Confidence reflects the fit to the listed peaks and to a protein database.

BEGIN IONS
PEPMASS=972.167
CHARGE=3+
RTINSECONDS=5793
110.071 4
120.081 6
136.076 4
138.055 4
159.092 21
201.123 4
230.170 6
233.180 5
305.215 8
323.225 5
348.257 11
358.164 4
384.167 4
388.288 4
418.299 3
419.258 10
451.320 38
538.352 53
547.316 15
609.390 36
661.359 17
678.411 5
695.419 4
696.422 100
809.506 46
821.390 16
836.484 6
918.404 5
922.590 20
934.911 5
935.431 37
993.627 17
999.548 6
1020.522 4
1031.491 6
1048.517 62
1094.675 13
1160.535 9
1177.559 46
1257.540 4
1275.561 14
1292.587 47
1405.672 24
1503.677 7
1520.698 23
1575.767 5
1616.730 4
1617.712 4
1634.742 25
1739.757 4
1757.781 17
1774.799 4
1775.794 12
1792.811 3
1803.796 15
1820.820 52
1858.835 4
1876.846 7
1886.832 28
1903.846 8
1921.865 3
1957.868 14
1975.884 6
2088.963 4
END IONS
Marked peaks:
| m/z | ion |
|---|---|
| 451.32 | y1 +K(tmtpro) |
| 538.35 | y2 +S |
| 609.39 | y3 +A |
| 696.42 | y4 +S |
| 809.51 | y5 +I |
| 922.59 | y6 +L |
| 993.63 | y7 +A |
| 1094.68 | y8 +T |
| 419.26 | b1 +(tmtpro)-N |
| 547.32 | b3 +GA |
| 661.36 | b4 +N |
| 821.39 | b5 +C(cam) |
| 935.43 | b6 +N |
| 1048.52 | b7 +L |
| 1177.56 | b8 +E |
| 1292.59 | b9 +D |
| 1405.67 | b10 +L |
| 1520.70 | b11 +D |
| 1634.74 | b12 +N |
| 1820.82 | b13 +W |
| 1921.87 | b14 +T |
| 678.41 | y4-H2O |
| 918.40 | b6-NH3 |
| 1031.49 | b7-NH3 |
| 1160.54 | b8-NH3 |
| 1275.56 | b9-NH3 |
| 1503.68 | b11-NH3 |
| 1616.73 | b12-H2O |
| 1617.71 | b12-NH3 |
| 1803.80 | b13-NH3 |
| 1903.85 | b14-H2O |
| 1975.88 | b15-NH3 |
| 2088.96 | b16-NH3 |
| 1020.52 | a7 |
| 201.12 | internal IS |
| 159.09 | imm W |
| 305.22 | whole tag |
Peptide candidates:
  (tmtpro)-NGANC(cam)NLEDLDNWTALISASK(tmtpro) (secure, 99%)
Modified residues: a TMTpro tag on the N-terminus, carbamidomethylation on C5 and a TMTpro tag on K21; Elemental formula: C112[13C]14H202N30[15N]4O42S; Matched intensity: 82%; Cleavages seen: 19 of 20; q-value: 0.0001; Protein: Kinase D-interacting substrate of 220 kDa (Kidins220, Q9EQG6); Measured neutral mass: 2913.479 Da; Stretches of unproven order: G2-A3

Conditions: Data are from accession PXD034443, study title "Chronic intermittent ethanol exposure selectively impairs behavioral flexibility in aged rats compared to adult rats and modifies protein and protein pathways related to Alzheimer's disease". Source organism: Rattus norvegicus. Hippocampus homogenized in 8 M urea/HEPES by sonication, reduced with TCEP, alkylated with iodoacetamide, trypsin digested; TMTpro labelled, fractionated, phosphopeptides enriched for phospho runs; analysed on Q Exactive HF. Experimental condition: material: hippocampus; time: aged (70 weeks old at start); tmt mix: ethanol gavage and water gavage rats; fraction: 3. Enzyme: trypsin. MS instrument: Q Exactive HF.